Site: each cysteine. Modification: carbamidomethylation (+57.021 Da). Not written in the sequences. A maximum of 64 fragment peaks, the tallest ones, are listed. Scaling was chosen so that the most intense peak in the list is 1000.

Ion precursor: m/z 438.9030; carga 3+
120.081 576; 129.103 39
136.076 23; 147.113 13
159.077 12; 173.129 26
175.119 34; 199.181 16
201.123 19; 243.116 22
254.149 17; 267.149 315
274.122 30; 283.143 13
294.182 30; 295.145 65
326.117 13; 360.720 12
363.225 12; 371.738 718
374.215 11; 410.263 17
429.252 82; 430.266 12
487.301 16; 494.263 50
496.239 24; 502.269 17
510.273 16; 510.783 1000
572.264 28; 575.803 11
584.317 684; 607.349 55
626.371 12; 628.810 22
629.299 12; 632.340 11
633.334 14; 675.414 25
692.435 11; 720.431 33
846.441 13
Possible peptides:
  FFYDVRLAQR: 0.99
Formula: C62H91N17O15; Calculated mass: 1313.6881 Da; Precursor mass error: -0.7 ppm; Share of listed intensity explained: 86%
Assignments:
175.12 → y1
374.22 → y3
487.30 → y4
371.74 → y6 2+
429.25 → y7 2+
510.78 → y8 2+
584.32 → y9 2+
295.15 → b2
626.37 → y5-NH3
363.23 → y6-NH3 2+
502.27 → y8-NH3 2+
575.80 → y9-NH3 2+
267.15 → a2
120.08 → immonium F
136.08 → immonium Y

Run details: Conditions of this sample: run type: standard. Fragmentation by HCD. Material: synthetic peptides.